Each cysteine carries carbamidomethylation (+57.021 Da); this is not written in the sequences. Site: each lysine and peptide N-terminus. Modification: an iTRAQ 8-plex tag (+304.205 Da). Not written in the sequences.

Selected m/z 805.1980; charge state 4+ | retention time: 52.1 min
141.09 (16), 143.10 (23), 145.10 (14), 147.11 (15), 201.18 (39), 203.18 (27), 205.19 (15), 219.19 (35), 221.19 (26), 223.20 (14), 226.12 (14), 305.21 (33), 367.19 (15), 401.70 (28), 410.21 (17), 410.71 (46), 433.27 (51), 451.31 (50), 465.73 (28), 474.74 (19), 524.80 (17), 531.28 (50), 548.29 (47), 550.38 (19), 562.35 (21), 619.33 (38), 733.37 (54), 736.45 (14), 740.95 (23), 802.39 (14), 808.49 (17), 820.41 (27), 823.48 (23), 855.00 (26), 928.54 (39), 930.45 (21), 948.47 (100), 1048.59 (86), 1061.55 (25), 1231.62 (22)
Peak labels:
226.12 → internal-PQ
433.27 → b1
451.31 → y1
524.80 → y7²⁺
548.29 → b2
550.38 → y2
562.35 → internal-EK
619.33 → b3
733.37 → b4
736.45 → y4
740.95 → y8²⁺
802.39 → b5-H2O
808.49 → internal-FVEK
820.41 → b5
823.48 → y5
855.00 → y10²⁺
928.54 → y11²⁺
930.45 → b6-H2O
948.47 → b6
1048.59 → y7
1061.55 → b7
1231.62 → b9-H2O
Ranking:
* QN(deam)ANSQLSTLFVEKPQSGEVK [98%]
Modified residues: deamidation on N2; Chemical formula: C120[13C]21H233N36[15N]3O45; Monoisotopic mass: 3216.7758 Da; Precursor error: -4.0 ppm; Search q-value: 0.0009; Observed mass: 3216.763 Da; Order not fixed by the main ion series: S8-L10, V12-E13, P15-Q16, G18-E19

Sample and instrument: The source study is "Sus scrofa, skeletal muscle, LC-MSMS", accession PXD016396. Organism(s): Sus scrofa domesticus. Sample details: run type: fraction series; strain: Duroc x Landrace x Large White crossbred; material: longissimus dorsi skeletal muscle; multiplexed diets: control (1.31% lysine), lysine deficiency (0.83% lysine), lysine rescue, pooled reference; fraction: 14. The digestion used trypsin. Data were collected with HCD fragmentation on Orbitrap Fusion.